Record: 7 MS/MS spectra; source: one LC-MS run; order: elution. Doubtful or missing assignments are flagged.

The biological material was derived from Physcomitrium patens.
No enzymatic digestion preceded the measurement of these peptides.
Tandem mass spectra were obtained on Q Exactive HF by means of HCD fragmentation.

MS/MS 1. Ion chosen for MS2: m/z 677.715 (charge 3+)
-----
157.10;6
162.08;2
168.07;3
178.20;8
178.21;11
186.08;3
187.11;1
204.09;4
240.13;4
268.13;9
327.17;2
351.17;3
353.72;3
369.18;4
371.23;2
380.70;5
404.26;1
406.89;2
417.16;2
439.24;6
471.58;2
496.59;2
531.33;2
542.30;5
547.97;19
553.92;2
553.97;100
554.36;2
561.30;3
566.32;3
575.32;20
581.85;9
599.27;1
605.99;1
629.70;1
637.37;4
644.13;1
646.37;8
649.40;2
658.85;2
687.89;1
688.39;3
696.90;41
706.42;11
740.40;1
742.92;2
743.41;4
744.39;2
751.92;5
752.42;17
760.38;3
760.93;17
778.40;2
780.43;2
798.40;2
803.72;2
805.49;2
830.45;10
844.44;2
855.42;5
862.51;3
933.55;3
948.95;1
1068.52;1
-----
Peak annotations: none made
Possible identities: unassigned

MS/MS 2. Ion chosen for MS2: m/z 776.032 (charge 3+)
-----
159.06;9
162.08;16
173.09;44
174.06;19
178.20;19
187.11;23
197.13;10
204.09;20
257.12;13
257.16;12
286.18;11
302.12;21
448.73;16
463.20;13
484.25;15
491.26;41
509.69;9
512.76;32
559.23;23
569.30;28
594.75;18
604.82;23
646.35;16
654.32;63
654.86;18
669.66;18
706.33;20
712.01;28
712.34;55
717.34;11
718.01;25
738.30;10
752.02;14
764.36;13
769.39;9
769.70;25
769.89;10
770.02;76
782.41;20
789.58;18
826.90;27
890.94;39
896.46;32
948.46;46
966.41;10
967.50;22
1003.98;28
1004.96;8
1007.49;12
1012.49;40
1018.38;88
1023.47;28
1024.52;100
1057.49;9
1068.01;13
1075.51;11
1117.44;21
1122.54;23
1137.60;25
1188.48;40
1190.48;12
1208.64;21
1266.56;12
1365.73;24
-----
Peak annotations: none made
Possible identities: unknown

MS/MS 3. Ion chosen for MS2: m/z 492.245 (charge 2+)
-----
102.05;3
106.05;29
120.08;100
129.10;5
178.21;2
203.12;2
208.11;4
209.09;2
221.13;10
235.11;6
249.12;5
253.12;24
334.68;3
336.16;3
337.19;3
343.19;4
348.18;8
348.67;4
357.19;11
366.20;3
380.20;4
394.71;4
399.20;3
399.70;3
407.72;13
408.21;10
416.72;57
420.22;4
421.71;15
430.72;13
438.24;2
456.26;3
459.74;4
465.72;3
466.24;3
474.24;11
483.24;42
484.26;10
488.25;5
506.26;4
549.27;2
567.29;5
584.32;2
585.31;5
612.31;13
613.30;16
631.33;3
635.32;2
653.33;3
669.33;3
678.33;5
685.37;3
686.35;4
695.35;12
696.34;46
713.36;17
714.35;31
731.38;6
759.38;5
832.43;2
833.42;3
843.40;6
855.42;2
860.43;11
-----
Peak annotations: Imm-F = 120.08 | prec-H2O^2 = 483.24 | b(6)-NH3 = 714.35 | y(1) = 106.05 | y(2) = 253.12 | b(6)-H2O = 713.36 | b(5)-NH3 = 613.30 | b(7)-H2O^2 = 430.72 | b(5)-H2O = 612.31 | b(7)-H2O = 860.43 | b(6)-H2O^2 = 357.19 | internal-TF-CO = 221.13 | b(4)-NH3 = 484.26 | b(6) = 731.38 | y(2)-H2O = 235.11 | internal-TF = 249.12 | b(2)-H2O = 208.11 | internal-KFET = 506.26 | b(3)-NH3 = 337.19 | Imm-E = 102.05 | y(3)-H2O = 336.16 | y(7) = 855.42 | b(2)-NH3 = 209.09
Possible identities:
- QPKFETFS: 0.75
- something else: 0.25

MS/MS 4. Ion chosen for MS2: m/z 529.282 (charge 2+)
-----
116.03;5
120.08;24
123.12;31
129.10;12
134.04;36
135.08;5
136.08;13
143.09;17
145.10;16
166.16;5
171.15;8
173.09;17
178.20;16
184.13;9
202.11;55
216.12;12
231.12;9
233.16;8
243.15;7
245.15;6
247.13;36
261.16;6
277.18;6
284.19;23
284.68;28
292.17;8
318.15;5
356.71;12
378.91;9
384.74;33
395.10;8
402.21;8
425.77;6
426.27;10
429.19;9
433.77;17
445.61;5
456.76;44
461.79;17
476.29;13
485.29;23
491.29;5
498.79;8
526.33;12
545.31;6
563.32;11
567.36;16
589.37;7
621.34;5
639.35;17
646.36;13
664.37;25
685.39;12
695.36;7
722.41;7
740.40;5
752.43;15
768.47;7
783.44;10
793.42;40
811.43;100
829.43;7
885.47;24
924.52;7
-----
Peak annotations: b(7) = 811.43 | b(7)-H2O = 793.42 | y(1) = 134.04 | y(2) = 247.13 | b(6) = 664.37 | y(7) = 885.47 | Imm-F = 120.08 | b(2) = 173.09 | a(2) = 145.10 | b(6)-H2O = 646.36 | Imm-Y = 136.08 | internal-KVTF = 476.29 | b(5) = 563.32 | a(7) = 783.44 | b(8) = 924.52 | y(6) = 722.41 | b(5)-H2O = 545.31 | b(3)-H2O = 318.15 | y(1)-H2O = 116.03
Possible identities:
- ATYKVTFLD: 0.95
PTMs: none
Calculated monoisotopic mass: 1056.5492 Da
Intensity explained: 41%
Order taken from the database: A1-T2, K4-V5

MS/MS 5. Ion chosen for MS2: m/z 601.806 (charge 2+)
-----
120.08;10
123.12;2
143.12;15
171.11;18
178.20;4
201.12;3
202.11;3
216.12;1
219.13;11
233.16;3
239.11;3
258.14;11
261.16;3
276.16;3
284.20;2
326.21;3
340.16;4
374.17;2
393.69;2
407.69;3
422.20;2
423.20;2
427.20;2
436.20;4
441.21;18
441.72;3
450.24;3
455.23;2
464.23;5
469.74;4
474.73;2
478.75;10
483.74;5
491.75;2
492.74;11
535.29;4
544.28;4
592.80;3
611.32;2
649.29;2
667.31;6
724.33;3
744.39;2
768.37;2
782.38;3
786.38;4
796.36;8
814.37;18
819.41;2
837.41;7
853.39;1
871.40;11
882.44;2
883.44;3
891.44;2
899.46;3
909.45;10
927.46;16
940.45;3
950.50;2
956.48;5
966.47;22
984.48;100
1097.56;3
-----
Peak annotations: b(9) = 984.48 | b(9)-H2O = 966.47 | b(4) = 441.21 | b(7) = 814.37 | internal-LG = 171.11 | b(8) = 927.46 | internal-LG-CO = 143.12 | y(3)-H2O = 258.14 | y(2) = 219.13 | b(9)^2 = 492.74 | b(8)-H2O = 909.45 | Imm-F = 120.08 | b(7)-H2O = 796.36 | b(6) = 667.31 | b(9)-H2O^2 = 483.74 | a(9) = 956.48 | b(8)^2 = 464.23 | a(7) = 786.38 | b(3) = 340.16 | internal-PEFLG = 544.28 | y(3) = 276.16 | internal-FL = 261.16 | internal-FL-CO = 233.16 | y(2)-H2O = 201.12 | internal-TH = 239.11 | prec-H2O^2 = 592.80 | b(10) = 1097.56 | a(8) = 899.46 | b(7)^2 = 407.69 | internal-LGL = 284.20 | b(6)-H2O = 649.29 | internal-PEF = 374.17 | b(8)-H2O^2 = 455.23 | b(4)-H2O = 423.20 | y(9)-H2O^2 = 491.75 | y(7)-H2O = 744.39
Possible identities:
- TTHTPEFLGLS: 0.98
PTMs: none
Calculated monoisotopic mass: 1201.5979 Da
Intensity explained: 79%
Source protein: Subtilisin-like protease (LOC112295146, A0A2K1J0K0)
Order taken from the database: T1-H3, P5-E6

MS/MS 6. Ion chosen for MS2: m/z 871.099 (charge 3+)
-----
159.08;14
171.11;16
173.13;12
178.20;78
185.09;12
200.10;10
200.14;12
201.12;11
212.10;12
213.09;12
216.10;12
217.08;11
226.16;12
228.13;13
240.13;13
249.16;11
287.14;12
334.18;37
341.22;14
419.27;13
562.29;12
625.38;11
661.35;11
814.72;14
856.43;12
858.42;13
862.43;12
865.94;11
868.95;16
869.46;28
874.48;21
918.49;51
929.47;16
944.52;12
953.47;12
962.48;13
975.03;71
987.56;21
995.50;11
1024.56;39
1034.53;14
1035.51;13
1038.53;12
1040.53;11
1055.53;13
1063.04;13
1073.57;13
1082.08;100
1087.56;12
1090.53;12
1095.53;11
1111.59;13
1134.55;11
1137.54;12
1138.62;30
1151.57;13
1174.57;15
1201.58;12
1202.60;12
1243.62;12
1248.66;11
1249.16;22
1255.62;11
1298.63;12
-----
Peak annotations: none made
Possible identities: none found

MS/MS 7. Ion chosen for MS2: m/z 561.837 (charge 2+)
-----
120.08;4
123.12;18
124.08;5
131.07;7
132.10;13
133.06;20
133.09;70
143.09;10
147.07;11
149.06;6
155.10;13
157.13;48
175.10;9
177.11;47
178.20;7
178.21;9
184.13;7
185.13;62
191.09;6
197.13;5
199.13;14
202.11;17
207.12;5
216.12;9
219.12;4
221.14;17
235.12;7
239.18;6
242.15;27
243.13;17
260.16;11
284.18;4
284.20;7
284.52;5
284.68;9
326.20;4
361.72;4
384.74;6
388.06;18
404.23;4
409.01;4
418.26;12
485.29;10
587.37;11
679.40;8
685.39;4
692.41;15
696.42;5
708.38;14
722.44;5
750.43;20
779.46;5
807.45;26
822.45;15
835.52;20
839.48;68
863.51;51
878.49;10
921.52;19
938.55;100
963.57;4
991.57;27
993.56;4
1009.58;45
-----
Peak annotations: y(7) = 938.55 | y(6) = 839.48 | b(2) = 185.13 | b(7) = 863.51 | a(2) = 157.13 | y(8) = 1009.58 | y(2)-H2O = 242.15 | b(8) = 991.57 | a(7) = 835.52 | b(6) = 750.43 | y(7)-NH3 = 921.52 | y(2)-NH3 = 243.13 | y(6)-NH3 = 822.45 | y(5) = 692.41 | y(1) = 132.10 | b(5) = 587.37 | y(2) = 260.16 | b(3) = 284.20 | a(6) = 722.44 | Imm-F = 120.08 | a(8) = 963.57
Possible identities:
- LAVFRYLQL: 0.99
PTMs: none
Calculated monoisotopic mass: 1121.6597 Da
Intensity explained: 55%
Source protein: Uncharacterized protein (LOC112282985, A9RPW8)
Order taken from the database: none